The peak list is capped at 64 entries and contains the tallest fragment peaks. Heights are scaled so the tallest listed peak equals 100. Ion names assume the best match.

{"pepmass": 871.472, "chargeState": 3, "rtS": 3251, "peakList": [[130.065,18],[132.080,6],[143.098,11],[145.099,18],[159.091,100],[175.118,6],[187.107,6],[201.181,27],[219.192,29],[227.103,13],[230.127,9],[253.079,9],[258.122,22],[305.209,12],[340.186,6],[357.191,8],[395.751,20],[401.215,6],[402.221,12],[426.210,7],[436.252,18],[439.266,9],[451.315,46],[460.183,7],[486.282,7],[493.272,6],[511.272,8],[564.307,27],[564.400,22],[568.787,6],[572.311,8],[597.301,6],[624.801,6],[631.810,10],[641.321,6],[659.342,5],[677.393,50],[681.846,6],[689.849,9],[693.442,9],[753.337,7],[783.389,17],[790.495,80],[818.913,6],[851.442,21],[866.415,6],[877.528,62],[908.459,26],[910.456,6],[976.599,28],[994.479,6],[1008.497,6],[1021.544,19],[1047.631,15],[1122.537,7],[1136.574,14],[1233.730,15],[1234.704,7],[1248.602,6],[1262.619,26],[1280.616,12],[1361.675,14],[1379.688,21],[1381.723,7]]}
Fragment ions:
| m/z | ion |
|---|---|
| 451.315 | y1 +K[iTRAQ8plex] |
| 564.400 | y2 +L |
| 693.442 | y3 +E |
| 790.495 | y4 +P |
| 395.751 | y4^2+ |
| 877.528 | y5 +S |
| 439.266 | y5^2+ |
| 976.599 | y6 +V |
| 1047.631 | y7 +A |
| 436.252 | b1 +[iTRAQ8plex]-M |
| 493.272 | b2 +G |
| 564.307 | b3 +A |
| 677.393 | b4 +I |
| 851.442 | b5 +C[Propionamide] |
| 908.459 | b6 +G |
| 1021.544 | b7 +L |
| 1136.574 | b8 +D |
| 1280.616 | b10 +GS |
| 1379.688 | b11 +V |
| 1262.619 | b10-H2O |
| 1361.675 | b11-H2O |
| 187.107 | int(SV) |
| 227.103 | int(PE) |
| 230.127 | int(WA-CO) |
| 258.122 | int(WA) |
| 340.186 | int(PEL) |
| 357.191 | int(VWA) |
| 460.183 | int(C[Propionamide]GLD) |
| 159.091 | immonium W |
| 305.209 | tag ion |
ID: [iTRAQ8plex]-MGAIC[Propionamide]GLDGSVWAVSPELK[iTRAQ8plex]
Reliability: highly likely, 90%
Alternative assignments: n/a
Modifications: an iTRAQ 8-plex tag on the N-terminus, propionamide on C5 and an iTRAQ 8-plex tag on K19; Molecular formula: C102[13C]14H190N28[15N]2O33S2; Calculated mass: 2611.3963 Da; Matched intensity: 69%; Bond coverage: 17 of 18; Residues the ladder does not order: G9-S10

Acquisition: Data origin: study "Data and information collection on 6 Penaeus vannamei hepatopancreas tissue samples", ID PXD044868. The sample derives from Penaeus vannamei. Experimental condition: material: hepatopancreas; treatment: white spot syndrome virus infection; time: 12 h post infection. Proteins were cut into peptides with trypsin. The measurements were made on Q Exactive HF.